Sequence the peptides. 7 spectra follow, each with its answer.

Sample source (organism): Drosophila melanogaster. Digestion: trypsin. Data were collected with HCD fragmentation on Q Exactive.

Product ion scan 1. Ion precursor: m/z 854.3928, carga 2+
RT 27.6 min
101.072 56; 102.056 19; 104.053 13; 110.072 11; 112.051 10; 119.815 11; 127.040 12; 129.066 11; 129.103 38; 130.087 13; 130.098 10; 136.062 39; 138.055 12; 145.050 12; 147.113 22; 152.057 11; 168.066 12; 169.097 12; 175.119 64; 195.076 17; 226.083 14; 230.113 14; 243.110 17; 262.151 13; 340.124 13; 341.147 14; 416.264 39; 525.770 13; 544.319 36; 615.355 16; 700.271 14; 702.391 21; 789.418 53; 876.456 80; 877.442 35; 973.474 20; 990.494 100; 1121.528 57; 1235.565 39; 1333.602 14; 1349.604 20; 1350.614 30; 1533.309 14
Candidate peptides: {"ETQNNMNSSSAQQLR": "99%"}
Fragment ions: 175.119 y1 | 416.264 y3 | 544.319 y4 | 615.355 y5 | 702.391 y6 | 789.418 y7 | 876.456 y8 | 990.494 y9 | 1121.528 y10 | 1235.565 y11 | 1349.604 y12 | 973.474 y9-17 | 341.147 b3-18 | 700.271 b6-18 | 102.056 a1 | 230.113 internal TQ | 243.110 internal QN | 101.072 imm Q | 104.053 imm M | 1350.614 y12+i

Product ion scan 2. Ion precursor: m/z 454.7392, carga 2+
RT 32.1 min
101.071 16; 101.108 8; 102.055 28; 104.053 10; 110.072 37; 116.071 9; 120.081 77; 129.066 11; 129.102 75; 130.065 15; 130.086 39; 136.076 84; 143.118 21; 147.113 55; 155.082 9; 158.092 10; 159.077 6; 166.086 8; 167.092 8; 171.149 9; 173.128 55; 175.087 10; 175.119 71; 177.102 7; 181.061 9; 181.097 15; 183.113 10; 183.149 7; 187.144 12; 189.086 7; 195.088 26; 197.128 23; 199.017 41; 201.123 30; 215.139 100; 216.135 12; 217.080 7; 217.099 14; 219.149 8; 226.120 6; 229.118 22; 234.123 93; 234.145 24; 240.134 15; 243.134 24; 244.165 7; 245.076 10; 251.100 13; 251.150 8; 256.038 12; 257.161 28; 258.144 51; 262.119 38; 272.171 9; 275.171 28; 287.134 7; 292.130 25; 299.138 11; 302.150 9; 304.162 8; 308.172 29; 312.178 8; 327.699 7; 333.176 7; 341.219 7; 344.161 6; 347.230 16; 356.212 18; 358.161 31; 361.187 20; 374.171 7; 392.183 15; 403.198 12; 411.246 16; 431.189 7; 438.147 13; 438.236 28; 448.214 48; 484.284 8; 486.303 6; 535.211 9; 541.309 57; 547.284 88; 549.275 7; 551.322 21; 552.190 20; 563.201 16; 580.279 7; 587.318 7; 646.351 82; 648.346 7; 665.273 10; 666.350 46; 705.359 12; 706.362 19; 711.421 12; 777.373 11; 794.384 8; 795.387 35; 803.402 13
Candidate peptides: {"LEDLYQK": "99%"}
Fragment ions: 147.113 y1 | 275.171 y2 | 438.236 y3 | 551.322 y4 | 666.350 y5 | 795.387 y6 | 243.134 b2 | 358.161 b3 | 129.102 y1-18 | 130.086 y1-17 | 257.161 y2-18 | 258.144 y2-17 | 777.373 y6-18 | 215.139 a2 | 392.183 internal DLY | 101.071 imm Q | 101.108 imm K | 102.055 imm E | 136.076 imm Y

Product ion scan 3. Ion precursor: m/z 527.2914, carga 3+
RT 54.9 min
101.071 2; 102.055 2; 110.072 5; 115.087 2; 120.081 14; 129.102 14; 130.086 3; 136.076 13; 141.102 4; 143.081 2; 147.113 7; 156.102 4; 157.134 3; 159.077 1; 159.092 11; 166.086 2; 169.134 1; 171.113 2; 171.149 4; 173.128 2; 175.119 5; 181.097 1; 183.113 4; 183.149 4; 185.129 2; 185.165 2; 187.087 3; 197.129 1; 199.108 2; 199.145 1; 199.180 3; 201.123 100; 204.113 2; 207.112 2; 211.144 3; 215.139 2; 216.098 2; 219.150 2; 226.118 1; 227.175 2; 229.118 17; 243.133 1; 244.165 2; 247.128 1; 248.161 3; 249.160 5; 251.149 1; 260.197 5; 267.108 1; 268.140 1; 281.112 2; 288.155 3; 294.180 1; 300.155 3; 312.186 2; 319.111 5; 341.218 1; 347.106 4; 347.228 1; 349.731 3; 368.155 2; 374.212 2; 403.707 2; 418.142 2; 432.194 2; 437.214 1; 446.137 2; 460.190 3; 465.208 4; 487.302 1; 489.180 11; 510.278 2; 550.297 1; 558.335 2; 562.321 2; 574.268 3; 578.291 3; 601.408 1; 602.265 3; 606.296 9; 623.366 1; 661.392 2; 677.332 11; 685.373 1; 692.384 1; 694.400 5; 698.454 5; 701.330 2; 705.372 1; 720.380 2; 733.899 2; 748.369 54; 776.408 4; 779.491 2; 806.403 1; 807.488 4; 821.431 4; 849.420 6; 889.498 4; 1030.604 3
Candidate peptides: {"IPTEHILDVSQVTK": "90%"}
Fragment ions: 147.113 y1 | 248.161 y2 | 347.228 y3 | 562.321 y5 | 661.392 y6 | 776.408 y7 | 889.498 y8 | 685.373 y12^2 | 733.899 y13^2 | 211.144 b2 | 312.186 b3 | 578.291 b5 | 129.102 y1-18 | 130.086 y1-17 | 294.180 b3-18 | 183.149 a2 | 550.297 a5 | 101.071 imm Q | 102.055 imm E | 110.072 imm H

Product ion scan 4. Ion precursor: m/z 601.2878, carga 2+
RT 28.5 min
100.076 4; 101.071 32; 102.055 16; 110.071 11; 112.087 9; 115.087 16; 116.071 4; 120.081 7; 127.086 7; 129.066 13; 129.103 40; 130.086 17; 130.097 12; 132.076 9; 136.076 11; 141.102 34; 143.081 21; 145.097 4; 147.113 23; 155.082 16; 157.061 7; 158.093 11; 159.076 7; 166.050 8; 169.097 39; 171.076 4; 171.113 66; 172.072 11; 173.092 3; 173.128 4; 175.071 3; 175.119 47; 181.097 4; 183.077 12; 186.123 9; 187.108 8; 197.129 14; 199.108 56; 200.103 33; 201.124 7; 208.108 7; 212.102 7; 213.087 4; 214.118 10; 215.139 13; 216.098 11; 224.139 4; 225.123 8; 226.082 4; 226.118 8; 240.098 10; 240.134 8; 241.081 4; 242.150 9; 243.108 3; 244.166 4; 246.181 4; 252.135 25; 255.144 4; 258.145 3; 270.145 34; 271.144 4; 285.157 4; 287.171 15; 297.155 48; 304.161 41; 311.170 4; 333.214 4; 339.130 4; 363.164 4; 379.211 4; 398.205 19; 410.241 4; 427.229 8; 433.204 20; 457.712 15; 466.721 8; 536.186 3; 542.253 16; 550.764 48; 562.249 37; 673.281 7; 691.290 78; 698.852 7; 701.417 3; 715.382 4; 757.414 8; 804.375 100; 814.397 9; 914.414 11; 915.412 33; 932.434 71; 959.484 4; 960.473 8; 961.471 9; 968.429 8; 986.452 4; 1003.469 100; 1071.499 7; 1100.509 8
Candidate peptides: {"TPAQLEEEER": "99%"}
Fragment ions: 175.119 y1 | 304.161 y2 | 433.204 y3 | 562.249 y4 | 691.290 y5 | 804.375 y6 | 932.434 y7 | 466.721 y7^2 | 1003.469 y8 | 550.764 y9^2 | 199.108 b2 | 270.145 b3 | 398.205 b4 | 158.093 y1-17 | 673.281 y5-18 | 914.414 y7-18 | 915.412 y7-17 | 457.712 y7-18^2 | 542.253 y9-17^2 | 181.097 b2-18 | 252.135 b3-18 | 171.113 a2 | 242.150 a3 | 141.102 internal PA-28 | 169.097 internal PA | 200.103 internal AQ | 297.155 internal PAQ | 410.241 internal PAQL | 101.071 imm Q | 102.055 imm E | 112.087 imm R-17

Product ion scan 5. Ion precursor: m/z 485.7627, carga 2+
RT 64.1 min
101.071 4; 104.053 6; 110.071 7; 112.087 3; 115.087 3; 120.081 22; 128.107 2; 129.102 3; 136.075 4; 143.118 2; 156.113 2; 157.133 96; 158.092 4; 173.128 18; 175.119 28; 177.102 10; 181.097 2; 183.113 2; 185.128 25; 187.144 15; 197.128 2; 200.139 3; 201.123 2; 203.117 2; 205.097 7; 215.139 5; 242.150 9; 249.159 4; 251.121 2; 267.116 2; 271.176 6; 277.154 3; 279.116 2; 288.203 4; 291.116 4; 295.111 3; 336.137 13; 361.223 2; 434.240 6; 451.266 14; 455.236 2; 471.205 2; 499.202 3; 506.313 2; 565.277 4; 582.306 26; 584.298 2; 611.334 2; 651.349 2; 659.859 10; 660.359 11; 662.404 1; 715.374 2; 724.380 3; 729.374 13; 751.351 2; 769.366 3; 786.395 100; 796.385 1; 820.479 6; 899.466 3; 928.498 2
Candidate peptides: {"ALGFMYLR": "99%"}
Fragment ions: 175.119 y1 | 288.203 y2 | 451.266 y3 | 582.306 y4 | 729.374 y5 | 786.395 y6 | 185.128 b2 | 242.150 b3 | 158.092 y1-17 | 271.176 y2-17 | 434.240 y3-17 | 565.277 y4-17 | 769.366 y6-17 | 157.133 a2 | 177.102 internal GF-28 | 205.097 internal GF | 249.159 internal YL-28 | 251.121 internal FM-28 | 267.116 internal MY-28 | 277.154 internal YL | 279.116 internal FM | 295.111 internal MY | 336.137 internal GFM | 499.202 internal GFMY | 104.053 imm M | 112.087 imm R-17 | 120.081 imm F | 136.075 imm Y

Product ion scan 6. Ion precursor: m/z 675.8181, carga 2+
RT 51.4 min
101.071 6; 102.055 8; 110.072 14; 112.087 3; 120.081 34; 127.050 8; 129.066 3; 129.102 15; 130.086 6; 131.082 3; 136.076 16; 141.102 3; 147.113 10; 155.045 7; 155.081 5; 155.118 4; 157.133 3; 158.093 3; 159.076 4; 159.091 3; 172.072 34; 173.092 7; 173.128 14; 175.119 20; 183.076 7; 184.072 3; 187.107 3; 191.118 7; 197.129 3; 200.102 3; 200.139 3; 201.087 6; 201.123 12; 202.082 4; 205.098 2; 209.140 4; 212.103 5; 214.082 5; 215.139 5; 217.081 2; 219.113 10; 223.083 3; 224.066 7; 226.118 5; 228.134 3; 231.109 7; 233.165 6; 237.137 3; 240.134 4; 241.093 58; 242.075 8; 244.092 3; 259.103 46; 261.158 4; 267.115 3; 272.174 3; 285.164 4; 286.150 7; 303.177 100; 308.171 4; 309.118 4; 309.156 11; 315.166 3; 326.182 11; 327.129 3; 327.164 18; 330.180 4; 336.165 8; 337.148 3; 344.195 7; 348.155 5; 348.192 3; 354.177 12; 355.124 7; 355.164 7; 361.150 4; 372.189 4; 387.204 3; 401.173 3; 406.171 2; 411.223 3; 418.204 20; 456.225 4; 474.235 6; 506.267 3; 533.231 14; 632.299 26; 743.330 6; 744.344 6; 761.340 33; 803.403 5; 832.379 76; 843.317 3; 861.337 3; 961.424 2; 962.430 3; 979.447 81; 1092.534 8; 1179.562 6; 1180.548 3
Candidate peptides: {"GNSLFAEVDDQR": "99%"}
Fragment ions: 175.119 y1 | 303.177 y2 | 418.204 y3 | 533.231 y4 | 632.299 y5 | 761.340 y6 | 832.379 y7 | 979.447 y8 | 1092.534 y9 | 1179.562 y10 | 172.072 b2 | 259.103 b3 | 372.189 b4 | 158.093 y1-17 | 285.164 y2-18 | 286.150 y2-17 | 743.330 y6-18 | 155.045 b2-17 | 241.093 b3-18 | 242.075 b3-17 | 354.177 b4-18 | 355.164 b4-17 | 231.109 a3 | 344.195 a4 | 173.092 internal AE-28 | 173.128 internal SL-28 | 183.076 internal AE-18 | 184.072 internal NS-18 | 191.118 internal FA-28 | 201.087 internal AE | 201.123 internal SL | 202.082 internal NS | 219.113 internal FA | 233.165 internal LF-28 | 244.092 internal DQ | 261.158 internal LF | 315.166 internal NSL | 330.180 internal SLF-18 | 348.155 internal FAE | 348.192 internal SLF | 101.071 imm Q | 102.055 imm E | 112.087 imm R-17 | 120.081 imm F

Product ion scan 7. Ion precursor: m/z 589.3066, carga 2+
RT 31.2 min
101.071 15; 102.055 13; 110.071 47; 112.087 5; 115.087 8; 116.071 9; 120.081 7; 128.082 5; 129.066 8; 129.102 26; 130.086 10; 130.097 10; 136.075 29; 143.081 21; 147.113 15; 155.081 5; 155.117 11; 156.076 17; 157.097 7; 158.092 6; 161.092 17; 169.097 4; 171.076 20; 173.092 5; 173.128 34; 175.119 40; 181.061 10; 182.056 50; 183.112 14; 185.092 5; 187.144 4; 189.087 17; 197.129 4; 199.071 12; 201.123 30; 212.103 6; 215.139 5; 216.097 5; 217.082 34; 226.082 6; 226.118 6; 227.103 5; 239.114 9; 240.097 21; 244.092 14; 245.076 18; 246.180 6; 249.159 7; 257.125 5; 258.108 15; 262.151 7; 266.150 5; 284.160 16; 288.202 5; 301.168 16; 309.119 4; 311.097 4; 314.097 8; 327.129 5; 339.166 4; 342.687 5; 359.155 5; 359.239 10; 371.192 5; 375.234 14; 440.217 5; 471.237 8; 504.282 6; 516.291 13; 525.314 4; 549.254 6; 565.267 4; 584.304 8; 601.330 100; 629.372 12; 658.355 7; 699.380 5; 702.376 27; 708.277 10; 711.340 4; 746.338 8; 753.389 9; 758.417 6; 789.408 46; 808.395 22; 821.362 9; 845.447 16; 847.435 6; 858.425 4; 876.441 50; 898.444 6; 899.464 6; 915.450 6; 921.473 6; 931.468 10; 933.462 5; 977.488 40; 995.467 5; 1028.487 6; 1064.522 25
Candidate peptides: {"LSTSSTPESIR": "99%"}
Fragment ions: 175.119 y1 | 288.202 y2 | 375.234 y3 | 601.330 y5 | 301.168 y5^2 | 702.376 y6 | 789.408 y7 | 876.441 y8 | 977.488 y9 | 1064.522 y10 | 201.123 b2 | 158.092 y1-17 | 584.304 y5-17 | 342.687 y6-18^2 | 858.425 y8-18 | 183.112 b2-18 | 284.160 b3-18 | 371.192 b4-18 | 173.128 a2 | 102.055 imm E | 112.087 imm R-17